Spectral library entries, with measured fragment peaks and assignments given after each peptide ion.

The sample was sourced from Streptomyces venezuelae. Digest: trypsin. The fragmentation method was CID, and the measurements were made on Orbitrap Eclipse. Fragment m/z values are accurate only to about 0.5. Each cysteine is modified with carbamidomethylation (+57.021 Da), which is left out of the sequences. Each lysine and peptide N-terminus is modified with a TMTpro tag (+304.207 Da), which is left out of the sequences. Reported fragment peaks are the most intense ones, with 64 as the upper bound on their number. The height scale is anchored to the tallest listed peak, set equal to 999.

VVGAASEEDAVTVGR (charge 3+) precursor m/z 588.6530
666.9 999 <b11^2+> | 758.0 974 <b13-H2O^2+> | 432.3 651 <y4> | 717.5 605 <y7 or b12^2+> | 617.3 475 <b10^2+> | 531.5 321 <y5> | 232.2 241 <y2> | 450.8 214 <b7-H2O^2+>
331.3 206 <y3> | 702.6 173 <b5> | 846.5 166 <y8> | 795.6 158 <b14^2+> | 524.3 157 <b8^2+> | 767.0 153 <b13^2+> | 576.8 107 | 708.5 105 <b12-H2O^2+>
631.5 104 <b4 or y13^2+> | 459.8 91 <b7^2+> | 351.7 89 <b5^2+> | 404.4 87 <b1> | 618.0 83 | 602.4 79 <y6> | 475.4 79 <a2> | 560.5 74 <b3>
573.0 59 <b9-H2O^2+> | 570.4 57 | 608.4 56 <b10-H2O^2+> | 789.6 55 <b6> | 386.3 54 | 532.3 52 <y5 isotope> | 515.4 51 <b8-H2O^2+> | 395.3 51
579.7 49 | 657.8 44 | 975.6 43 <y9> | 503.4 39 <b2> | 567.3 37 <y11^2+> | 488.4 35 <y9^2+> | 461.1 34 | 749.0 33
433.3 32 <y4 isotope> | 316.2 29 | 759.3 28 | 918.6 28 <b7> | 718.6 27 | 1062.6 27 <y10> | 513.5 27 | 558.4 27 <y11-H2O^2+>
771.5 24 <b6-H2O> | 716.8 23 | 175.1 20 <y1> | 847.5 19 <y8 isotope> | 489.4 19 | 699.5 19 | 522.7 18 | 423.7 18
830.4 17 | 451.4 17 | 414.5 17 | 828.5 16 | 571.4 16 | 568.0 16 | 660.4 16 | 603.5 16 <y6 isotope>
Confidence in the match: 0.99